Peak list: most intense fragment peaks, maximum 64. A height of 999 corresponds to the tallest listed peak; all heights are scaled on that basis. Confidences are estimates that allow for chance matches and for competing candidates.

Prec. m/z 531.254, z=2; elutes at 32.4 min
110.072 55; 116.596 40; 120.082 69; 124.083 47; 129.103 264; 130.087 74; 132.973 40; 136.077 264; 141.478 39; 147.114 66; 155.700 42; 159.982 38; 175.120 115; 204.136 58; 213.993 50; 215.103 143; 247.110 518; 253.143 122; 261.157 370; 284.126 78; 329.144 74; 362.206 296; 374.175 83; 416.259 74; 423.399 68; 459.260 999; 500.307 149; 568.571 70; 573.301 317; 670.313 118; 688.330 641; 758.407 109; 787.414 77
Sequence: (-17.03)-QYVDNPTGGK, almost certain
Calculated mass: 1060.4825 Da; Matched intensity: 76%; Protein match: Mediator of RNA polymerase II transcription subunit 13-like (MED13L, Q71F56); Residues: 1284-1293; Observed mass: 1060.493 Da; Order not fixed by the main ion series: Q1-V3
Peak annotations: y1-H2O+ = 129.103 | y1-NH3+ = 130.087 | imm Y = 136.077 | y1+ = 147.114 | y2+ = 204.136 | VD internal = 215.103 | a2+ = 247.110 | y3+ = 261.157 | y4+ = 362.206 | b3+ = 374.175 | y5+ = 459.260 | y6+ = 573.301 | y7-H2O+ = 670.313 | y7+ = 688.330

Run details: Sample: Homo sapiens. Proteolysis was carried out with trypsin. Fragmented by HCD.